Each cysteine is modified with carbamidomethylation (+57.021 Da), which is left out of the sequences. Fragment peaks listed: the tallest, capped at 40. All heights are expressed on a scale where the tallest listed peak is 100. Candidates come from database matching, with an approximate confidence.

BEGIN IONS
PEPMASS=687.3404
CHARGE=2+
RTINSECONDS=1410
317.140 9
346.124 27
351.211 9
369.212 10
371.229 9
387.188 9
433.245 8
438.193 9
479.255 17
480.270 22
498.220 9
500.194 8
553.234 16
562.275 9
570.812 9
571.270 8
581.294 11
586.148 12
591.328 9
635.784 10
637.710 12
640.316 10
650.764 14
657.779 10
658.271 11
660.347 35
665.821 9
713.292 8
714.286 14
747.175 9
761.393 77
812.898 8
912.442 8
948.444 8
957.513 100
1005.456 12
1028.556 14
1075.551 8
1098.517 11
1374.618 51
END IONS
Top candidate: TDQ[Deamidated]APVTYAGPPR - 95%
Molecular formula: C60H92N16O21 | Explained intensity: 46% | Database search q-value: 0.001 | Source protein: Tryptophan--tRNA ligase (trpS, Q9AC05) | Taxon: Caulobacter vibrioides | Measured neutral mass: 1372.666 Da | Order taken from the database: T1-Q3, P5-V6, Y8-A9, P11-R13
Ions assigned: b3 (346.124); APVT internal (369.212); y9 2+ (479.255); y6 (660.347); y7 (761.393); b9 (948.444); y9 (957.513); b10 (1005.456); y10 (1028.556)

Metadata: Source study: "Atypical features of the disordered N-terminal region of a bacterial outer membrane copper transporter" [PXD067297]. Sample from Caulobacter vibrioides NA1000. Sample details: strain: NA1000; medium: PYE. The protein sample was treated with trypsin for digestion. Run on timsTOF Pro.